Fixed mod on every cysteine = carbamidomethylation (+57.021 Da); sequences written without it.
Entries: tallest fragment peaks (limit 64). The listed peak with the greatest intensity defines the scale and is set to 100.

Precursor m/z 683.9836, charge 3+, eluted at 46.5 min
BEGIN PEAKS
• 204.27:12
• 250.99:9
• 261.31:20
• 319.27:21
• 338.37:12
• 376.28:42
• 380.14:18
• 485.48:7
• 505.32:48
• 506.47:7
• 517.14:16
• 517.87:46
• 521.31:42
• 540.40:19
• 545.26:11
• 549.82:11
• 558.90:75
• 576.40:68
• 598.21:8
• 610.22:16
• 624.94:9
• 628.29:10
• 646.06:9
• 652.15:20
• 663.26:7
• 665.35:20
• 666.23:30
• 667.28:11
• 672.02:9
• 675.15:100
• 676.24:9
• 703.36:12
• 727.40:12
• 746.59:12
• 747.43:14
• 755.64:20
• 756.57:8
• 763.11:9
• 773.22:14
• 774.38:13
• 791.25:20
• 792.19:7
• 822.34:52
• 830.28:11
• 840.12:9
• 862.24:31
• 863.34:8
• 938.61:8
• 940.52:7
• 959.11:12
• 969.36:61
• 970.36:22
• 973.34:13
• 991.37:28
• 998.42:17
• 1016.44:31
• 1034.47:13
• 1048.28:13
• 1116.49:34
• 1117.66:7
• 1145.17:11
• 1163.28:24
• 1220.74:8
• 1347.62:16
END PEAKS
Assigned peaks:
y2+	338.37
y7++	517.87
y3+	540.40
b13-H2O++	665.35
y4+	703.36
y11++	747.43
b8+	830.28
b16++	938.61
y15++	940.52
b10-H2O+	998.42
b10+ or y7-H2O+	1016.44
y7+	1034.47
y9+	1220.74
b13+	1347.62
Rank 1: AVTVGECLGEPYAYW[Oxidation]YR
Assignment confidence: fairly high
Competing matches: -
Formula: C94H132N22O28S
Monoisotopic mass: 2048.9302 Da
Cleavages seen: 8 of 16
Measured neutral mass: 2048.929 Da
Residues the ladder does not order: A1-V2, T3-E6, C7-L8, G9-E10, P11-A13

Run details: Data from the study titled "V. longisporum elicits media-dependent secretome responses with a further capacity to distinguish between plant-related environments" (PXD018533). Sample origin: Verticillium longisporum. Conditions of this sample: strain: Vl43; material: culture supernatant (exoproteome); medium: simulated xylem medium; time: 4 days in test medium after 4 days pre-culture. Proteins were proteolysed with trypsin. Run on LTQ Orbitrap Velos, fragmented with CID. Low-resolution MS/MS; allow 0.5 m/z on fragment masses.